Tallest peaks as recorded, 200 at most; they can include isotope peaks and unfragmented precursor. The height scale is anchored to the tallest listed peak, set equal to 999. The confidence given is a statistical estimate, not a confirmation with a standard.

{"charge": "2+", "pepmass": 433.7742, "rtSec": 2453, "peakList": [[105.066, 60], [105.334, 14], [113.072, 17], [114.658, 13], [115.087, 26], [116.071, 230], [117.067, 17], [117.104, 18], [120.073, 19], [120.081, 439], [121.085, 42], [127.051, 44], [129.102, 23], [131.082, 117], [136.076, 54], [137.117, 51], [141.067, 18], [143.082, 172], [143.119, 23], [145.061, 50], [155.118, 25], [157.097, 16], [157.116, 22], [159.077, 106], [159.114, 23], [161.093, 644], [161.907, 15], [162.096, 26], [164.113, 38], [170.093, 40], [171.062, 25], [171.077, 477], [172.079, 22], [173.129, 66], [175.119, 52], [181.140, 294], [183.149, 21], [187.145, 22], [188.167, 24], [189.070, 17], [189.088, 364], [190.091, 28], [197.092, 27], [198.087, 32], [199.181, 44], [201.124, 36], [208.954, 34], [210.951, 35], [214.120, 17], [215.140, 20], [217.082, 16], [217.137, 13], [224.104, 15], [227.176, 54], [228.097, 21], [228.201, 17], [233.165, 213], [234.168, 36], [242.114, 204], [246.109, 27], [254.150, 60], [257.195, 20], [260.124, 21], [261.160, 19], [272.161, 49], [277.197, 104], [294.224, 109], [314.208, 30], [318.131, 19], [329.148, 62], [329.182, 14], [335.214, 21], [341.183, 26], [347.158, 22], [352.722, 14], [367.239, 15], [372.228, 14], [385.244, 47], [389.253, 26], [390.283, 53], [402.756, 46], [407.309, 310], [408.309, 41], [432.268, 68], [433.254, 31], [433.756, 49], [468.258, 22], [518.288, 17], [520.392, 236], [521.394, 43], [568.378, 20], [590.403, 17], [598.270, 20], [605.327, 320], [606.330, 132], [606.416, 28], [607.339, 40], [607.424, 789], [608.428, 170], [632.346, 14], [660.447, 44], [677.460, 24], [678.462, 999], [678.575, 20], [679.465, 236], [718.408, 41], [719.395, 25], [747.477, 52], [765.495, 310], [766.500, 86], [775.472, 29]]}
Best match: TSASIILR(+6)
Est. probability: 0.99
Next best: none
Mods: a heavy SILAC label on R8
Elemental formula: C31[13C]6H69N11O12
Theoretical neutral mass: 865.5328 Da
Precursor error: +1.2 ppm
Explained intensity: 67%
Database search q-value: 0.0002
Species: Homo sapiens
Observed mass: 865.534 Da
Peaks accounted for: int SA-CO 131.082, int SA-H2O 141.067, int SA 159.077, a2 161.093, a2 iso1 162.096, y1-NH3 164.113, b2-H2O 171.077, b2-H2O iso1 172.079, int SI-CO 173.129, y1 181.140, b2 189.088, b2 iso1 190.091, int II-CO 199.181, int SI 201.124, int II 227.176, int SAS-H2O 228.097, b3-H2O 242.114, int SAS 246.109, int ASI-H2O 254.150, b3 260.124, int ASI 272.161, y2-NH3 277.197, y2 294.224, int SII 314.208, b4-H2O 329.148, b4 347.158, int ASII 385.244, y3-NH3 390.283, y3 407.309, y3 iso1 408.309, y4 520.392, y4 iso1 521.394, y5-NH3 590.403, y5 607.424, y5 iso1 608.428, y6-H2O 660.447, y6 678.462, y6 iso1 679.465, y7-H2O 747.477, y7 765.495, y7 iso1 766.500

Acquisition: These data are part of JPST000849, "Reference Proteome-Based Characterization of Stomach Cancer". The sample analysed here came from Homo sapiens. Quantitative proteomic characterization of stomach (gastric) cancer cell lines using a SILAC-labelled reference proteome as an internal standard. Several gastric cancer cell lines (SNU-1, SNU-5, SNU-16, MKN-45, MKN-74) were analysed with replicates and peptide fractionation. Recorded for this sample: strain: MKN-74; material: cells; health: stomach cancer; fraction: fraction 7. Digest: trypsin. These are HCD spectra acquired on Q Exactive.